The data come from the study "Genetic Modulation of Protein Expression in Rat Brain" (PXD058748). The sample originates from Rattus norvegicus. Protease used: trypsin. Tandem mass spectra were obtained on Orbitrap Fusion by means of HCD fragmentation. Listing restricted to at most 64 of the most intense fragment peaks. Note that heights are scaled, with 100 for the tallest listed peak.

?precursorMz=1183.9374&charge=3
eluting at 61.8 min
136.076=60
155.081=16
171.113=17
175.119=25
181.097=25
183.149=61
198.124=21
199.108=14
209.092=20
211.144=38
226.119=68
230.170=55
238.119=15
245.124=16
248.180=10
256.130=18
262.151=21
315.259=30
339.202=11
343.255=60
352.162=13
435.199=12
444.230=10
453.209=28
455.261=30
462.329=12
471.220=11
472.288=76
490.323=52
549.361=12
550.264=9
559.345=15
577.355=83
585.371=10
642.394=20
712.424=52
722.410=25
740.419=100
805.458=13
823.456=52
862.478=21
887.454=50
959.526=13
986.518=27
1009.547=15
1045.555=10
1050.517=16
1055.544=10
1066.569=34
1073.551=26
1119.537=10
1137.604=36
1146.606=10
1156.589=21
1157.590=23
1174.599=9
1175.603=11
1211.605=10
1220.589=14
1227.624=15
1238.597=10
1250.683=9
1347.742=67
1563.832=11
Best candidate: (tmt)-LFSYM(ox)YSTAPTPQPGTGGTPLAGFGYGLPISR - very high, 99%
Formula: C161[13C]4H246N37[15N]O47S
Monoisotopic mass: 3548.7853 Da
Intensity explained: 87%
Backbone bonds with an ion: 19 of 31
Organism: Rattus norvegicus
Observed mass: 3548.790 Da
Stretches of unproven order: S7-T8, A9-T19, P29-I30
Assignments: y1 +R = 175.119; y2 +S = 262.151; y4 +PI = 472.288; y5 +L = 585.371; y6 +G = 642.394; y7 +Y = 805.458; y8 +G = 862.478; y9 +F = 1009.547; y10 +G = 1066.569; y11 +A = 1137.604; y12 +L = 1250.683; y13 +P = 1347.742; b1 +(tmt)-L = 343.255; b2 +F = 490.323; b3 +S = 577.355; b4 +Y = 740.419; b5 +M(ox) = 887.454; b6 +Y = 1050.517; b8 +ST = 1238.597; y2-NH3 = 245.124; y4-NH3 = 455.261; b3-H2O = 559.345; b4-H2O = 722.410; b5-CH4SO = 823.456; b6-CH4SO = 986.518; b7-CH4SO = 1073.551; b7-H2O = 1119.537; b8-CH4SO = 1174.599; b8-H2O = 1220.589; a1 = 315.259; a2 = 462.329; a3 = 549.361; a4 = 712.424; PG internal = 155.081; GL internal = 171.113; PT-H2O internal = 181.097; PL-CO internal = 183.149; PQ-CO internal = 198.124; PT internal = 199.108; PL internal = 211.144; PQ internal = 226.119; PGT-H2O internal = 238.119; PGT internal = 256.130; PLAG internal = 339.202; PGTGGT internal = 471.220; imm(Y) = 136.076; whole tag = 230.170; b8-CH4SO isotope = 1175.603